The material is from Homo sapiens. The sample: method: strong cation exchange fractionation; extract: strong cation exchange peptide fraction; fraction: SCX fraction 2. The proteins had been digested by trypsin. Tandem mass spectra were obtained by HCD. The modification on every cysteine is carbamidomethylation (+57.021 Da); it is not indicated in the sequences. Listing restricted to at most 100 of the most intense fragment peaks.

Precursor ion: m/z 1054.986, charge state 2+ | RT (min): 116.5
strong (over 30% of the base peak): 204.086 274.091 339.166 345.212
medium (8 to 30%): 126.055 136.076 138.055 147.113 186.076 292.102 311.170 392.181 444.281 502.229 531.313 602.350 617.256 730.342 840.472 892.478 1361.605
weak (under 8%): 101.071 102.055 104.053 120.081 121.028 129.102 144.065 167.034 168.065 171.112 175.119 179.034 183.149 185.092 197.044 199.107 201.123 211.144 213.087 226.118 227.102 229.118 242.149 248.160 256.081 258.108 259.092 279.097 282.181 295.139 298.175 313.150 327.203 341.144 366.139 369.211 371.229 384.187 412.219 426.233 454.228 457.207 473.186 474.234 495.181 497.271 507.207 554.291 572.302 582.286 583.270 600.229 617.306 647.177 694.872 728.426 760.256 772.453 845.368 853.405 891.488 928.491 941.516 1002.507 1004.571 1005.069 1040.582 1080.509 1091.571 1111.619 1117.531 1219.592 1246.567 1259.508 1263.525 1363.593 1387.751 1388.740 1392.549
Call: QNLYDLDEDDDGIASVPTK selected as M+1
Probability: 0.60
Also possible: Q(deam)NLYDLDEDDDGIASVPTK [0.30]
Protein match: Polymerase delta-interacting protein 3 (POLDIP3, Q9BY77)
Location: 179-197
Peak identities for the leading candidate: y3 = 345.212, b3-NH3 = 339.166, b5-NH3 = 617.256, Imm-Y = 136.076, b4-NH3 = 502.229, y13 = 1361.605, y4 = 444.281, y6 = 602.350, y1 = 147.113, internal-LYD = 392.181, y5 = 531.313, b6-NH3 = 730.342, y1-H2O = 129.102, internal-PT = 199.107, y2 = 248.160, y12 = 1246.567, a1 = 101.071, y11 = 1117.531, y3-H2O = 327.203, y10 = 1002.507, internal-GIA = 242.149, internal-YDLD = 507.207, internal-GI = 171.112, internal-IASV = 371.229, internal-DL-CO = 201.123, Imm-E = 102.055, internal-VPT = 298.175, b7-NH3 = 845.368, internal-YD = 279.097, y8 = 772.453, internal-DLDE = 473.186, internal-DL = 229.118